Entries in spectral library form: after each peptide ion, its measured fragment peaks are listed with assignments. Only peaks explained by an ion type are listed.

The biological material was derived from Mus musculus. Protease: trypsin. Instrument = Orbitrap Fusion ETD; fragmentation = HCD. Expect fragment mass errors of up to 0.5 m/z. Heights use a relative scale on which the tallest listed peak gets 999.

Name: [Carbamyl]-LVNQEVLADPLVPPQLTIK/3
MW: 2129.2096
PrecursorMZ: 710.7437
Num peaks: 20
129.08 169 a1 or y1-H2O
147.15 39 y1
157.07 165 b1
342.23 37 a3
398.85 378 y7^2
498.27 47 b4
584.43 40 y5-H2O
627.32 133 b5
628.40 57 b5 isotope
699.52 109 y6
700.50 34 y6 isotope
726.44 96 b6
778.52 43 y7-H2O
796.54 999 y7
797.52 396 y7 isotope
839.44 60 b7
895.63 111 y8
896.58 63 y8 isotope
1105.73 98 y10
1106.76 55 y10 isotope
P(correct): 0.90

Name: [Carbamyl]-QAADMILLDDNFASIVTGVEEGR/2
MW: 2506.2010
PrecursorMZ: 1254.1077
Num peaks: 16
172.07 219 b1
361.29 493 y3
429.19 999 b4
490.33 338 y4
560.20 454 b5
561.23 186 b5 isotope
646.43 282 y6
673.27 411 b6
674.14 177 b6 isotope
747.36 555 y7
748.47 273 y7 isotope
786.51 243 b7
846.57 308 y8
847.42 185 y8 isotope
1046.58 188 y10
1117.42 328 y11
P(correct): 0.90